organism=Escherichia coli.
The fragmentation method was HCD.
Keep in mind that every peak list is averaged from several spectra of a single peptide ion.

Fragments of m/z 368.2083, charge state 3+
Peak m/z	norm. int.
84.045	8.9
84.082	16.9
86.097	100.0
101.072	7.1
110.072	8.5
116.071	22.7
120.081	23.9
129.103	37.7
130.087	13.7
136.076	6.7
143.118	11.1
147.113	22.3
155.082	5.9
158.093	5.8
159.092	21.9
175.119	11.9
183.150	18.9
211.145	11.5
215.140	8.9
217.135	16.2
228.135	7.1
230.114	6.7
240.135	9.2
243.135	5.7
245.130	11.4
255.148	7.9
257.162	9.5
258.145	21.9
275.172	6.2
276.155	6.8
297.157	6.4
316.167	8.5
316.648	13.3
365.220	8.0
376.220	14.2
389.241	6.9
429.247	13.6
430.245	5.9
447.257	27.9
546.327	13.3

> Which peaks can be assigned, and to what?
y1 +K 147.113
y2 +Q 275.172
y3 +T 376.220
y4 +A 447.257
y5 +V 546.327
b3 +GGI 228.135
y1-H2O 129.103
y1-NH3 130.087
y2-H2O 257.162
y2-NH3 258.145
y4-H2O 429.247
internal-IE-CO 215.140
internal-TQ 230.114
internal-IE 243.135
imm(E-H2O) 84.045
imm(K-NH3) 84.082
imm(L/I) 86.097
imm(Q) 101.072
y4-H2O isotope 430.245

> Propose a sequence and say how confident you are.
GGIESIVATQK
Confidence in the match: 0.99

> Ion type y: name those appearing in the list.
y1, y2, y3, y4 and y5.